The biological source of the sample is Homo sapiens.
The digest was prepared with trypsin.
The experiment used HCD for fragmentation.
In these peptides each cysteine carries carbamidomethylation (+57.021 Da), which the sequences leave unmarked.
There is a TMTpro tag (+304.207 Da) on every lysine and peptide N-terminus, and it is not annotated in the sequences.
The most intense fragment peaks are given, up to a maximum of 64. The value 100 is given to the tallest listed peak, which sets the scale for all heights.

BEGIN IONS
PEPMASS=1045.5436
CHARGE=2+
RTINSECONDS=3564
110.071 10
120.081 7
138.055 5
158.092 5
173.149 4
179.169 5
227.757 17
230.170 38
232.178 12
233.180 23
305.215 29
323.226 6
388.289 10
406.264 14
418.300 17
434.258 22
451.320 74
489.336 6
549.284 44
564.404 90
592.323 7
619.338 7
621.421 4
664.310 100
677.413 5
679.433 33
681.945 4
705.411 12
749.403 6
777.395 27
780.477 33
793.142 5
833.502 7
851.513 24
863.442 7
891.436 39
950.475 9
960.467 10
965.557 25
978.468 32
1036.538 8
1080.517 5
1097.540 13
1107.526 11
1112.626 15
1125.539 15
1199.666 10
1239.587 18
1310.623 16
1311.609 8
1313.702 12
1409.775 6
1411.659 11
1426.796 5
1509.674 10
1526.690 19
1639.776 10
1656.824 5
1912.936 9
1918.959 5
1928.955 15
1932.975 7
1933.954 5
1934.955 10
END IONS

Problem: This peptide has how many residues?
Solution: It has 13 residues.

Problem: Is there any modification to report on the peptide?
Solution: No, there is none to report.

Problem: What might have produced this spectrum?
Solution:
#1 EDDLNSFNATDLK 0.90

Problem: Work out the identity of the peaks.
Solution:
120.081  immonium F
305.215  cleaved tag
406.264  a1
434.258  b1
451.320  y1
549.284  b2
564.404  y2
664.310  b3
679.433  y3
749.403  a4
777.395  b4
780.477  y4
833.502  y5-H2O
851.513  y5
863.442  a5
891.436  b5
950.475  a6
960.467  b6-H2O
965.557  y6
978.468  b6
1036.538  prec-H2O²⁺
1097.540  a7
1107.526  b7-H2O
1112.626  y7
1125.539  b7
1199.666  y8
1239.587  b8
1310.623  b9
1313.702  y9
1411.659  b10
1426.796  y10
1509.674  b11-NH3
1526.690  b11
1639.776  b12
1656.824  y12